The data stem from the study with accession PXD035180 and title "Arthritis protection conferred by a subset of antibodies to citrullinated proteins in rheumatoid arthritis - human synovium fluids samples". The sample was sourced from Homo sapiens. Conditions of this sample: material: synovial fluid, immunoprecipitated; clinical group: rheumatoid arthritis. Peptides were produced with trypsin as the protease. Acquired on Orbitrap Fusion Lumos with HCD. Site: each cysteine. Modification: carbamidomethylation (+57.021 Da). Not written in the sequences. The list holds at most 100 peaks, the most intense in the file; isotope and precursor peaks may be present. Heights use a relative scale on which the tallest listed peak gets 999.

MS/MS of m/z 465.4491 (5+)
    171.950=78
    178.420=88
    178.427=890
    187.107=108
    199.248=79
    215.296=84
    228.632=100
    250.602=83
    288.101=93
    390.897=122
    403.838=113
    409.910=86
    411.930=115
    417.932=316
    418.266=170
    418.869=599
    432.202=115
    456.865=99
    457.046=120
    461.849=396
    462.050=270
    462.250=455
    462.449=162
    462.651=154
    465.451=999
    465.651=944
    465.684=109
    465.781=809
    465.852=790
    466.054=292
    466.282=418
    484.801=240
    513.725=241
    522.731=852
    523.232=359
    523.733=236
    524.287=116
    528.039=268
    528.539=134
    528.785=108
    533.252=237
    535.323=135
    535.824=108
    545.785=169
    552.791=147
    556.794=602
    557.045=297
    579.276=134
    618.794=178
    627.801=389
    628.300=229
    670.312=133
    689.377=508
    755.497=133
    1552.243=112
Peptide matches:
* VDKRVELKTPLGDTTHTCPR (90%)
Bonds covered: 7 of 19 | Source protein: Immunoglobulin heavy constant gamma 3 (IGHG3, P01860) | Order not fixed by the main ion series: V1-K8, G12-T15, C18-R20
Identified fragments:
- 187.107: a2
- 418.869: y11^3
- 432.202: y3
- 461.849: prec-H2O^5
- 462.050: prec-NH3^5
- 462.250: prec-NH3^5 13C
- 462.449: prec-NH3^5 13C2
- 462.651: prec-NH3^5 13C3
- 465.451: prec^5
- 465.651: prec^5 13C
- 465.852: prec^5 13C2
- 466.054: prec^5 13C3
- 484.801: b8^2
- 513.725: y9-H2O^2
- 522.731: y9^2
- 523.232: y9^2 13C
- 523.733: y9^2 13C2
- 533.252: y4
- 535.323: b9^2
- 535.824: b9^2 13C
- 579.276: y10^2
- 618.794: y11-H2O^2
- 627.801: y11^2
- 628.300: y11^2 13C
- 670.312: y5